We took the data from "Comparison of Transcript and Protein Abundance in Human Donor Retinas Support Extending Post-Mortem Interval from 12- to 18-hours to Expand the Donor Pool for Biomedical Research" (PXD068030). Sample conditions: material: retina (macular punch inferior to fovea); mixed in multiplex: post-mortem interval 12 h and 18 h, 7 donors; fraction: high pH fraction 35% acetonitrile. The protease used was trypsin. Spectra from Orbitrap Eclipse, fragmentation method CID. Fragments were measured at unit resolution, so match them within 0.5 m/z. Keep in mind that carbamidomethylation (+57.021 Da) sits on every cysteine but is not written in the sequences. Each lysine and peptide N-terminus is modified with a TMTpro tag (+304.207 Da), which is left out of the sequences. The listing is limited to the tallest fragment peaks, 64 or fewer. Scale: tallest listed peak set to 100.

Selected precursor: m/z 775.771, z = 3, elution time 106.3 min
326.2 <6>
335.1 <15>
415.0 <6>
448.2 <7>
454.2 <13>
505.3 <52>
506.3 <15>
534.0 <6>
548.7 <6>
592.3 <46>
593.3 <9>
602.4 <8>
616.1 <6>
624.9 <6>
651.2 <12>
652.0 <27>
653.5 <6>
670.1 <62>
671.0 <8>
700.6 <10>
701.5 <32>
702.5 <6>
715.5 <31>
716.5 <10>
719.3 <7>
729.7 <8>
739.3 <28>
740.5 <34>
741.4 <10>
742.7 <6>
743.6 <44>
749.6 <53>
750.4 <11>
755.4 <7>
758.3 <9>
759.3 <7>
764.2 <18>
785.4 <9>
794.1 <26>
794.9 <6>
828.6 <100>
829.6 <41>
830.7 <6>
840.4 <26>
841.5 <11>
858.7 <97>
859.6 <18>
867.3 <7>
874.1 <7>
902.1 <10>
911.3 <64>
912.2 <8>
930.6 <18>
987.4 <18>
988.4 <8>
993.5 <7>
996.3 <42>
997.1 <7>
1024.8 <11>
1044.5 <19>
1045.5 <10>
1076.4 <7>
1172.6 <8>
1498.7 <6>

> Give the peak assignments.
| m/z | ion |
|---|---|
| 335.1 | y(2) |
| 448.2 | y(3) |
| 505.3 | y(4) |
| 506.3 | y(4) isotope |
| 592.3 | y(5) |
| 593.3 | y(5) isotope |
| 602.4 | b(3) |
| 651.2 | y(11)²⁺ |
| 670.1 | b(10)²⁺ |
| 700.6 | y(12)²⁺ |
| 715.5 | b(4) |
| 716.5 | b(4) isotope |
| 739.3 | y(6) |
| 740.5 | y(13)-H2O²⁺ |
| 743.6 | b(11)²⁺ |
| 749.6 | y(13)²⁺ |
| 794.1 | b(12)²⁺ |
| 828.6 | b(5) |
| 829.6 | b(5) isotope |
| 840.4 | y(7) |
| 841.5 | y(7) isotope |
| 858.7 | b(13)-H2O²⁺ |
| 902.1 | b(14)-H2O²⁺ |
| 911.3 | b(14)²⁺ |
| 930.6 | b(15)-H2O²⁺ |
| 987.4 | y(8) |
| 988.4 | y(8) isotope |
| 996.3 | b(16)²⁺ |
| 1024.8 | b(7) |
| 1044.5 | y(9) |
| 1045.5 | y(9) isotope |
| 1172.6 | y(10) |

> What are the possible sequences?
ALLLLPVEQGFTFSGICR, 99%

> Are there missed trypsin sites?
There are none.